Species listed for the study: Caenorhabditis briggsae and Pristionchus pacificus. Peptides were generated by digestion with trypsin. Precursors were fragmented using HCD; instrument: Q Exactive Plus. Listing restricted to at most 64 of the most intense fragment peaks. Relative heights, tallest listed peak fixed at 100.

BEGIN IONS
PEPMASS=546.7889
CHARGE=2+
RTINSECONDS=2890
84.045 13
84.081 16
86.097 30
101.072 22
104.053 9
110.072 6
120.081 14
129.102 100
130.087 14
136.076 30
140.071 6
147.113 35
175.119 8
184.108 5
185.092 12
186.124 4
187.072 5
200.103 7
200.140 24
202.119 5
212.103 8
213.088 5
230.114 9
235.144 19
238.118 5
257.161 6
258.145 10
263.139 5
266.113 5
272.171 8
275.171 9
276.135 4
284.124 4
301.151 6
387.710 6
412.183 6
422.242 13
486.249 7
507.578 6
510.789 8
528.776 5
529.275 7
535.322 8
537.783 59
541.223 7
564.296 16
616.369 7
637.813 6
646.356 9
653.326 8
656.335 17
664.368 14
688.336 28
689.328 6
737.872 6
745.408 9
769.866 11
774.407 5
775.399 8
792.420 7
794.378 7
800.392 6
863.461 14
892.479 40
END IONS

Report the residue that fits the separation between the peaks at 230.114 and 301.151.
gap=71.037; residue=alanine (A); residue mass=71.037

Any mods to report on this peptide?
No, nothing to report.

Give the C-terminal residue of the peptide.
Lysine, K.

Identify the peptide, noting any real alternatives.
QTAQELFQK
Assignment confidence: 0.99

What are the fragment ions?
84.045 → imm E-H2O
84.081 → imm K-NH3
86.097 → imm L/I
101.072 → a(1)
120.081 → imm F
129.102 → y(1)-H2O
130.087 → y(1)-NH3
147.113 → y(1)
200.103 → internal AQ
202.119 → a(2)
212.103 → b(2)-H2O
213.088 → b(2)-NH3
230.114 → b(2)
257.161 → y(2)-H2O
258.145 → y(2)-NH3
275.171 → y(2)
276.135 → internal FQ
284.124 → b(3)-NH3
301.151 → b(3)
387.710 → y(6)-H2O²⁺
412.183 → b(4)-NH3
422.242 → y(3)
535.322 → y(4)
537.783 → precursor-H2O²⁺
541.223 → b(5)-NH3
646.356 → y(5)-H2O
653.326 → b(6)-H2O
664.368 → y(5)
774.407 → y(6)-H2O
775.399 → y(6)-NH3
792.420 → y(6)
800.392 → b(7)-H2O
863.461 → y(7)